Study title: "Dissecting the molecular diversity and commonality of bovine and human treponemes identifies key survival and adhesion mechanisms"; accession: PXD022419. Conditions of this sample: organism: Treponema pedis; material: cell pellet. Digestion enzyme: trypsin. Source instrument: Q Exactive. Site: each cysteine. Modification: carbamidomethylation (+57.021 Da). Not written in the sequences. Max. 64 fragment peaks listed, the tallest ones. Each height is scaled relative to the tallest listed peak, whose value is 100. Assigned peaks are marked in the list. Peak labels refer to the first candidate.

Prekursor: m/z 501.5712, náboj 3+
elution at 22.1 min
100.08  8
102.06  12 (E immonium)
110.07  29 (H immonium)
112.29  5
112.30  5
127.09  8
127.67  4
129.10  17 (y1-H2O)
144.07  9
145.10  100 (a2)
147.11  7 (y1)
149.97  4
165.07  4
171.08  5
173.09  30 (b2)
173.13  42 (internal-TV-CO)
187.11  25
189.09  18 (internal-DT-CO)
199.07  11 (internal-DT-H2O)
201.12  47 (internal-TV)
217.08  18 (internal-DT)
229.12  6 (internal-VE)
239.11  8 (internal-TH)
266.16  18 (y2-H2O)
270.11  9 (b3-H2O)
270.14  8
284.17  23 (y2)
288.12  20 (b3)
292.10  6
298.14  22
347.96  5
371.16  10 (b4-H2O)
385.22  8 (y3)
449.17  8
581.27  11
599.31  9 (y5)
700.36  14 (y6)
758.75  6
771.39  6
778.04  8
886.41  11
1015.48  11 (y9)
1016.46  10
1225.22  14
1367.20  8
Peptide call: TADTVEDATVDTHK (99%)
Molecular formula: C61H99N17O27; Mass error: +1.4 ppm; Intensity explained: 70%; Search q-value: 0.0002; Order not fixed by the main ion series: T1-A2, T4-V5, E6-A8, V10-D11